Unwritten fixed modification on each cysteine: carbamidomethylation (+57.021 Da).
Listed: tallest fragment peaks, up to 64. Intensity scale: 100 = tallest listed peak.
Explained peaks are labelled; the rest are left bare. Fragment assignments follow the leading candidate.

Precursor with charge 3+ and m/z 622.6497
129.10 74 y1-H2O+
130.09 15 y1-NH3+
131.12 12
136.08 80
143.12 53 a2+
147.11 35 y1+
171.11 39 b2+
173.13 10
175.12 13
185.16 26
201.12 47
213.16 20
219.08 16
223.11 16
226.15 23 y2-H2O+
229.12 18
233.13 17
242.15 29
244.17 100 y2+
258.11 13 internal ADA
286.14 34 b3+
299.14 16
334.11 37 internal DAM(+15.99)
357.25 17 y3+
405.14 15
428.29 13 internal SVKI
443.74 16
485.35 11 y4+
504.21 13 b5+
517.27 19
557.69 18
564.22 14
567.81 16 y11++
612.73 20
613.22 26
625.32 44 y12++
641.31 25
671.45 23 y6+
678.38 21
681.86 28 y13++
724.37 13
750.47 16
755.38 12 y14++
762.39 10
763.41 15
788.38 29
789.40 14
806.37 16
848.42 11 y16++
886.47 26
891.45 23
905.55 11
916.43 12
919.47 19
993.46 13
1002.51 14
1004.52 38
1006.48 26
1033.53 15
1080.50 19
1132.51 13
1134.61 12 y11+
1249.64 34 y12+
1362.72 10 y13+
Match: VADAM(+15.99)IN(+0.98)GGDSFSVKIPK
Assignment confidence: almost certain
PTMs: oxidation on M5 and deamidation on N7
Precursor error: +1.7 ppm
Explained intensity: 44%
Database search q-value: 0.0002
Protein's organism: Nasonia vitripennis
Measured neutral mass: 1864.927 Da

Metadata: Sample origin: Nasonia vitripennis. Proteomic profiling of heads, legs and testes of Nasonia vitripennis males across four successive pupal stages (white, red-eyed white, bicolor, black nymph), with a focus on testis differentiation. Each tissue and stage was sampled as three independent pools of 64 wasps. The digestion used trypsin. MS instrument: Q Exactive HF.